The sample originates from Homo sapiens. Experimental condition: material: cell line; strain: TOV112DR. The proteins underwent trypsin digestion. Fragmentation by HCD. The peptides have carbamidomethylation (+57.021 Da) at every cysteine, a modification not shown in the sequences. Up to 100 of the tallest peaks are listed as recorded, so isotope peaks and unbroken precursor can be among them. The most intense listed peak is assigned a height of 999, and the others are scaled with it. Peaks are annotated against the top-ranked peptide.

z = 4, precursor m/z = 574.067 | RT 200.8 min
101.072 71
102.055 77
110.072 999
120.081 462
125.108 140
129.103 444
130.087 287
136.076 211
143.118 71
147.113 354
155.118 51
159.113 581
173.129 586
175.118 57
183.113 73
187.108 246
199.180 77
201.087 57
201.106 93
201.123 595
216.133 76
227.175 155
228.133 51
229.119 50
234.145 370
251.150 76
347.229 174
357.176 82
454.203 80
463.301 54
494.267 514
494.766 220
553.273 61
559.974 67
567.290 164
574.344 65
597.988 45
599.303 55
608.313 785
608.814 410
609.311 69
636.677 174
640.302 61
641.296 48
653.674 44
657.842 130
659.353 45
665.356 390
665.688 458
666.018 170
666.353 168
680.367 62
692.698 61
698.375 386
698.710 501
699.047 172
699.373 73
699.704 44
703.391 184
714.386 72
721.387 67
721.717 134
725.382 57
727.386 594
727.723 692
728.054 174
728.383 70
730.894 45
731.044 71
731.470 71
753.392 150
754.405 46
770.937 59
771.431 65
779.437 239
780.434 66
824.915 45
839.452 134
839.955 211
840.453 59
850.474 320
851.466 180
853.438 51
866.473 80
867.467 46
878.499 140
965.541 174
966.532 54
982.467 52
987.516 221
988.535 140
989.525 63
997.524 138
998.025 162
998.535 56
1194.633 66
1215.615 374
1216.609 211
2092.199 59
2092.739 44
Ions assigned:
- 147.113: y1+
- 234.145: y2+
- 347.229: y3+
- 703.391: y6+
- 850.474: y7+
- 987.516: y8+
- 494.267: y8++
- 1215.615: y10+
- 608.313: y10++
- 657.842: y11++
- 714.386: y12++
- 770.937: y13++
- 839.452: y14++
- 559.974: y14+++
- 997.524: y17++
- 665.356: y17+++
- 698.375: y18+++
- 727.386: y19+++
- 201.123: b2+
- 753.392: b7+
- 866.473: b8+
- 129.103: y1-H2O+
- 130.087: y1-NH3+
- 216.133: y2-H2O+
- 988.535: y17-H2O++
- 183.113: b2-H2O+
- 599.303: b6-NH3+
- 173.129: a2+
- 159.113: internal-SV-CO
- 187.108: internal-SV
- 199.180: internal-IL-CO
- 227.175: internal-IL
- 228.133: internal-NL
- 251.150: internal-HI
- 357.176: internal-NLE
- 454.203: internal-STQH
- 463.301: internal-HILV
- 101.072: imm Q
- 102.055: imm E
- 110.072: imm H
- 120.081: imm F
- 494.766: y8++ 13C
- 608.814: y10++ 13C
- 609.311: y10++ 13C2
- 665.688: y17+++ 13C
- 666.018: y17+++ 13C2
- 666.353: y17+++ 13C3
- 698.710: y18+++ 13C
- 699.047: y18+++ 13C2
- 727.723: y19+++ 13C
- 728.054: y19+++ 13C2
- 728.383: y19+++ 13C3
- 839.955: y14++ 13C
- 840.453: y14++ 13C2
- 998.025: y17++ 13C
- 998.535: y17++ 13C2
- 1216.609: y10+ 13C
Best hit: LSVSTQHILVPMHFNLELSK [99%]
Elemental formula: C104H169N27O29S | Calculated monoisotopic mass: 2292.2300 Da | Backbone bonds with an ion: 14 of 19 | Neutral mass: 2292.239 Da | Order taken from the database: S4-Q6, P11-M12, N15-E17